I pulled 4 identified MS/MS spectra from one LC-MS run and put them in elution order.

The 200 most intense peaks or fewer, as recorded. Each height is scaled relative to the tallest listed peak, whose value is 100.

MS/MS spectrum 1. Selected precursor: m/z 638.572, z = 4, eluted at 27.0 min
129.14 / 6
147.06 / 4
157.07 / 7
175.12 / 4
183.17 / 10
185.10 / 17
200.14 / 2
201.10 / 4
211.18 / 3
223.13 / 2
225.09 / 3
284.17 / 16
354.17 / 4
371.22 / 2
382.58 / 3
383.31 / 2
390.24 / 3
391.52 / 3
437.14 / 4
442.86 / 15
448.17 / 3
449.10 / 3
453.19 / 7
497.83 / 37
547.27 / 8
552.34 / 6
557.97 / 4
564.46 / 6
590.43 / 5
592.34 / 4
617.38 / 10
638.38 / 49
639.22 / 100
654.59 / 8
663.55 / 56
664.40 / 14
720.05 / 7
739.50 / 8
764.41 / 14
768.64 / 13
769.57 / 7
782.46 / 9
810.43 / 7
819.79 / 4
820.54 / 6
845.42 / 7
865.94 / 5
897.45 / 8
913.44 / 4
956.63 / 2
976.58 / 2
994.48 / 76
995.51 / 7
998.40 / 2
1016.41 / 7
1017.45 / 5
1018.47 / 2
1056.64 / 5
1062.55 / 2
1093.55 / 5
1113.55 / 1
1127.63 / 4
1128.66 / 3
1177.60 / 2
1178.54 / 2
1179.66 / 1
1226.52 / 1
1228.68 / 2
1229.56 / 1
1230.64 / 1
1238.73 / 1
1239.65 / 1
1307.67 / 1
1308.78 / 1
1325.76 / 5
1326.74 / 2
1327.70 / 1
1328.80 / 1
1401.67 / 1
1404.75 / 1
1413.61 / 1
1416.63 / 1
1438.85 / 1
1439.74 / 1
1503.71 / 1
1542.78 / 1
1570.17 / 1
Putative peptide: SHEVVETMCPLPTATTGNVHTAKK
Estimated probability: 0.99
Modified residues: none
Residues whose order the peaks leave open: S1-H2, E6-T7, T15-K23
Labelled peaks: [(129.14, "y1-H2O"), (147.06, "y1"), (225.09, "b2"), (354.17, "b3"), (442.86, "y13^3"), (453.19, "b4"), (547.27, "y16^3"), (552.34, "b5"), (564.46, "y11^2"), (654.59, "y13-H2O^2"), (663.55, "y13^2"), (720.05, "y14^2"), (739.50, "b14-H2O^2"), (764.41, "b7-H2O"), (768.64, "y15^2"), (782.46, "b7"), (819.79, "y16^2"), (913.44, "b8"), (998.40, "b9-H2O"), (1016.41, "b9"), (1017.45, "b9+i"), (1056.64, "y10"), (1127.63, "y11"), (1128.66, "y11+i"), (1226.52, "b11"), (1228.68, "y12"), (1229.56, "y12+i"), (1325.76, "y13"), (1326.74, "y13+i"), (1438.85, "y14")]

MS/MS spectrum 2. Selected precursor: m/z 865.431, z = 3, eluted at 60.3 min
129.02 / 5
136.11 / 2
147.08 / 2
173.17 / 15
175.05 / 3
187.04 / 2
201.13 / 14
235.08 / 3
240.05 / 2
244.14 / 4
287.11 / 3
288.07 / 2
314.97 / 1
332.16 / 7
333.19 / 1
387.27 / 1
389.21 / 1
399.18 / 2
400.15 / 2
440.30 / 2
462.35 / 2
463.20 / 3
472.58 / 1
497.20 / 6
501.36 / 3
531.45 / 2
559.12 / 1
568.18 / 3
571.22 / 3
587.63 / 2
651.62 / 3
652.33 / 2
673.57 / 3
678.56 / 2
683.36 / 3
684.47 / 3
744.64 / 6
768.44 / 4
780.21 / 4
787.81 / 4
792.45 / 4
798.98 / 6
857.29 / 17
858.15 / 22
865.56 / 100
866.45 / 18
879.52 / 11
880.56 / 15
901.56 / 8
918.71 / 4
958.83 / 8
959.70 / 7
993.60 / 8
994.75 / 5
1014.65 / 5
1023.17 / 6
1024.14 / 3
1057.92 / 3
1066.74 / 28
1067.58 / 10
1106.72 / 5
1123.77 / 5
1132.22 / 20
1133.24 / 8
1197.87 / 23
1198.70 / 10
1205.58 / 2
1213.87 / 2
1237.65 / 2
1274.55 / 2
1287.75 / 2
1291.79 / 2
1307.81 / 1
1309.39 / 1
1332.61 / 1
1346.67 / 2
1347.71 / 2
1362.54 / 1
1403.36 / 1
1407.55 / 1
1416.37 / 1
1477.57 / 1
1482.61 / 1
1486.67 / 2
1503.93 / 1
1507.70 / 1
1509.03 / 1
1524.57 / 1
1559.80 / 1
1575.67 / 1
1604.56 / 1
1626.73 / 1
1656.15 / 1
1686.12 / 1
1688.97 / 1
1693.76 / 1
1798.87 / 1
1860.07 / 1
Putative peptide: SIMMSQDLENVTSKEIRNELEK
Estimated probability: 0.90
Modified residues: none
Residues whose order the peaks leave open: S1-I2, D7-L8, N10-V11, T12-E15, I16-E19, L20-E21
Labelled peaks: [(129.02, "y1-H2O"), (147.08, "y1"), (173.17, "a2"), (201.13, "b2"), (332.16, "b3"), (389.21, "y3"), (463.20, "b4"), (501.36, "y4-NH3"), (780.21, "y13^2"), (798.98, "y20^3"), (901.56, "y7"), (958.83, "y16^2"), (1023.17, "y17^2"), (1066.74, "y18^2"), (1132.22, "y19^2"), (1197.87, "y20^2"), (1332.61, "b12-NH3"), (1346.67, "y11"), (1347.71, "y11+i"), (1559.80, "y13"), (1688.97, "y14"), (1693.76, "b15")]

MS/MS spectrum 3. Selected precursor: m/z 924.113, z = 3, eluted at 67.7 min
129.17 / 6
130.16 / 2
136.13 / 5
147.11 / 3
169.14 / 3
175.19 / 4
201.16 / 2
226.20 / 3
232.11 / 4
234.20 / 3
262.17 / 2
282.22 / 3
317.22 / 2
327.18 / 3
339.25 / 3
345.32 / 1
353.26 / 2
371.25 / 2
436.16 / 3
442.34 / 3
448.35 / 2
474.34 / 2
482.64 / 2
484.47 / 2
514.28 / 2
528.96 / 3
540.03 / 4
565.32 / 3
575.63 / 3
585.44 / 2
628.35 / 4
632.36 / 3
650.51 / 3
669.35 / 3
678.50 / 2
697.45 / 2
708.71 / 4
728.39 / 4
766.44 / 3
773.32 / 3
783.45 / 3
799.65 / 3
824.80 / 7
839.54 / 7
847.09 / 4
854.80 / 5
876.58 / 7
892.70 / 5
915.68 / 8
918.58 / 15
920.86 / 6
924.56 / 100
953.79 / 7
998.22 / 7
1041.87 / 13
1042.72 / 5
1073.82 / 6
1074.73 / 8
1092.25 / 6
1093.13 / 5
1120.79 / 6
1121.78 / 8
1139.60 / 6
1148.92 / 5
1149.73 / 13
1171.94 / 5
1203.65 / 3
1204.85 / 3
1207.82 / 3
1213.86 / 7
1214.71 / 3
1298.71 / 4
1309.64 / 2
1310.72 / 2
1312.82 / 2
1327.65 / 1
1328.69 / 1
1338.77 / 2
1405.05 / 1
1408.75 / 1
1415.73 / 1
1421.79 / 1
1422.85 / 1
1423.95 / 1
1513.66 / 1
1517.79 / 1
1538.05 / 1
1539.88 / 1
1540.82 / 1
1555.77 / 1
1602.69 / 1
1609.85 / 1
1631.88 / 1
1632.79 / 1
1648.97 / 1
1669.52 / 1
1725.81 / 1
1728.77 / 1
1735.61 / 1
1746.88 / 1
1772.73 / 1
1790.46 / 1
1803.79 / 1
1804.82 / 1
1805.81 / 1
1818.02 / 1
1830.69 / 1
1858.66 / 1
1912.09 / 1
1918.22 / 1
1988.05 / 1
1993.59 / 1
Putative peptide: SGSLESQSHLLSEMDSDKPFFTLSK
Estimated probability: 0.99
Modified residues: none
Residues whose order the peaks leave open: S1-G2, S6-Q7, H9-L11, M14-D15, S16-D17, P19-F21, T22-L23
Labelled peaks: [(129.17, "y1-H2O"), (147.11, "y1"), (232.11, "b3"), (234.20, "y2"), (317.22, "a4"), (327.18, "b4-H2O"), (448.35, "y4"), (474.34, "b5"), (484.47, "y8^2"), (585.44, "y10^2"), (669.35, "b13-H2O^2"), (678.50, "b13^2"), (708.71, "y12^2"), (766.44, "y20^3"), (773.32, "y13^2"), (839.54, "y7"), (876.58, "y23^3"), (998.22, "y17^2"), (1041.87, "y18^2"), (1139.60, "b11"), (1148.92, "y20^2"), (1203.65, "b22-H2O^2"), (1213.86, "y21^2"), (1312.82, "b24^2"), (1415.73, "y12"), (1803.79, "b17"), (1804.82, "b17+i")]

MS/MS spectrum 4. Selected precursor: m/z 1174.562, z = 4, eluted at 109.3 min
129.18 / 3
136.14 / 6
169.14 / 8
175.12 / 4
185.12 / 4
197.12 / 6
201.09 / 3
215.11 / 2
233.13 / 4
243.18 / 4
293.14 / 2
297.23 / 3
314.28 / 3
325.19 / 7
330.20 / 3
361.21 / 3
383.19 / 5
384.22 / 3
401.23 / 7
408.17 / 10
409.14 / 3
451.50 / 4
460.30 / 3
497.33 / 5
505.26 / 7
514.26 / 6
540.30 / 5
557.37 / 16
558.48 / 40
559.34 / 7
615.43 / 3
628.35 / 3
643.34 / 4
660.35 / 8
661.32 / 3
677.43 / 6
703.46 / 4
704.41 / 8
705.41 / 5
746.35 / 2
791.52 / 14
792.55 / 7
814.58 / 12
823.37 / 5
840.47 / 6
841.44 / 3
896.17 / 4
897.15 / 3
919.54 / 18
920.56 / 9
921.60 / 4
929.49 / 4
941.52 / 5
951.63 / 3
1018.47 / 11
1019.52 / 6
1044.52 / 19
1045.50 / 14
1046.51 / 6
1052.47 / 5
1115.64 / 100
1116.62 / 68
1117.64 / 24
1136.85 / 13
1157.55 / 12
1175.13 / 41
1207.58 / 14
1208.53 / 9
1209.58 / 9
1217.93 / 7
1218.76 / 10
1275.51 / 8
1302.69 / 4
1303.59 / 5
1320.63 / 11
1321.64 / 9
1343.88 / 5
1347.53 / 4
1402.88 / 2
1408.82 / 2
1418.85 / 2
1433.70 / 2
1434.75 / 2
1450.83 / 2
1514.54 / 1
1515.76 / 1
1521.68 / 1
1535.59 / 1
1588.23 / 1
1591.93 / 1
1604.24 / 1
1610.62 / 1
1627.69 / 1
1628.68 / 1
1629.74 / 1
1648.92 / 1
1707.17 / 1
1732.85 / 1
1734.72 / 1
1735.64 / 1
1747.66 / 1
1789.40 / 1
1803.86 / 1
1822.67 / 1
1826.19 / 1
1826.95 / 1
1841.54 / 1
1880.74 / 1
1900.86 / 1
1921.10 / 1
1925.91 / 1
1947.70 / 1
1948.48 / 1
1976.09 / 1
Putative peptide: NAGSALYYTQSEDNIYEDIIYPAKENPYEDIPVQSFPVWR
Estimated probability: 0.99
Modified residues: none
Residues whose order the peaks leave open: N1-G3, Q10-I15, Y16-Y21, P22-E29, D30-I31, P32-V33
Labelled peaks: [(136.14, "immonium Y"), (169.14, "b2-NH3"), (175.12, "y1"), (215.11, "a3"), (243.18, "b3"), (330.20, "b4"), (361.21, "y2"), (383.19, "b5-H2O"), (401.23, "b5"), (460.30, "y3"), (497.33, "b6-NH3"), (514.26, "b6"), (540.30, "y4-NH3"), (557.37, "y4"), (558.48, "y9^2"), (660.35, "b7-NH3"), (661.32, "b7-NH3+i"), (677.43, "b7"), (704.41, "y5"), (791.52, "y6"), (792.55, "y6+i"), (814.58, "b15^2"), (823.37, "b8-NH3"), (840.47, "b8"), (841.44, "b8+i"), (919.54, "y7"), (920.56, "y7+i"), (941.52, "b9"), (1115.64, "y9"), (1116.62, "y9+i"), (1136.85, "y19^2"), (1343.88, "y11")]

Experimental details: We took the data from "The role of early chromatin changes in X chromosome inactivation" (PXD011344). The sample is from Mus musculus. Sample details: strain: TX1072 female embryonic stem cell line or derived clone; material: embryonic stem cell nuclear extract; extract: anti-FLAG immunoprecipitation, on-bead digest. enzyme=trypsin. Instrument: Orbitrap Fusion; fragmentation: HCD. Low-resolution MS/MS; allow 0.5 m/z on fragment masses.